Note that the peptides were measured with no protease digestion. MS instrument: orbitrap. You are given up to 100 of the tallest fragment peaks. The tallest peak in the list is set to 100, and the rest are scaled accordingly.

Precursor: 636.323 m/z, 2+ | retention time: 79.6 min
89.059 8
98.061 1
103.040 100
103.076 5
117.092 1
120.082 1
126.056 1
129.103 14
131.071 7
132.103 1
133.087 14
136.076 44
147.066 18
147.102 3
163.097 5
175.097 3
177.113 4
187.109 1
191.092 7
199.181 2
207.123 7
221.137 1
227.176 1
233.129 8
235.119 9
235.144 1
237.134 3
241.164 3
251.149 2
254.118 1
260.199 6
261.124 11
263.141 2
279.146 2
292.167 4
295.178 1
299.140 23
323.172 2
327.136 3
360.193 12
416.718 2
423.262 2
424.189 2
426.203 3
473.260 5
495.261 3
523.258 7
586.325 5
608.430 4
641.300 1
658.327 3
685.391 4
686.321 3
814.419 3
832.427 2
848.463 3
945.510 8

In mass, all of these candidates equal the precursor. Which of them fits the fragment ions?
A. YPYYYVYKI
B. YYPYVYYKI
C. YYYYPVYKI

Chosen: B (YYPYVYYKI).

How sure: 99%
What each peak is:
136.076: imm Y
299.140: a2
360.193: internal PYV
945.510: y7
523.258: internal YPYV
260.199: y2
473.260: y7++
586.325: y4
685.391: y5
848.463: y6
658.327: a5
686.321: b5
327.136: b2
426.203: internal YVY
814.419: internal PYVYYK
423.262: y3
424.189: b3
132.103: y1